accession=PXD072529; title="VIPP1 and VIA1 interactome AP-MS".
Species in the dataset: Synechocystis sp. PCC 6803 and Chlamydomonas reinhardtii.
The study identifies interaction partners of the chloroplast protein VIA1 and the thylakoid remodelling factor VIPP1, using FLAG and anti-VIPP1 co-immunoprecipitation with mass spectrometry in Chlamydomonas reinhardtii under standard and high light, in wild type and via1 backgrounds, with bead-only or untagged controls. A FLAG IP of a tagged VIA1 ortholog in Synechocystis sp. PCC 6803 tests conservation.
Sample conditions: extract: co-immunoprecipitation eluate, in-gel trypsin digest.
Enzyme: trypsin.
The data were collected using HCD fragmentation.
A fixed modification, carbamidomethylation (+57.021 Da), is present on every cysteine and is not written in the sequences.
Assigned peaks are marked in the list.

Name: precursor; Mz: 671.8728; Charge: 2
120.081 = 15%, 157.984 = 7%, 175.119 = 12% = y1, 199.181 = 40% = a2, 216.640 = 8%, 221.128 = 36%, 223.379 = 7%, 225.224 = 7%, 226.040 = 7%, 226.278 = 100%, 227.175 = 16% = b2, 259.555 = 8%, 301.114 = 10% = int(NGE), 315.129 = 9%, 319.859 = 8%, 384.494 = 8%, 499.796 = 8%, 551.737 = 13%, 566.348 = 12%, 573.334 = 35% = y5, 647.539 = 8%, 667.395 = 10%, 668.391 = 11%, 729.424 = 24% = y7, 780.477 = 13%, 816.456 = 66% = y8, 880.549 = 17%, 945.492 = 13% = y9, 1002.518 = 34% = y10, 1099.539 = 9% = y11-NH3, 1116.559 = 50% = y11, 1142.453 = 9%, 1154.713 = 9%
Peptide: LLNGESGVGLIDR
How sure: very high
Modified residues: none | Chemical formula: C57H99N17O20 | Precursor error: +4.3 ppm | Bonds covered: 7 of 12 | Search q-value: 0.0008 | Protein match: 3-oxoacyl-[acyl-carrier-protein] synthase (CHLRE_11g467723v5, A0A2K3D7U3) | Organism: Chlamydomonas reinhardtii | Order not fixed by the main ion series: G7-V8, G9-D12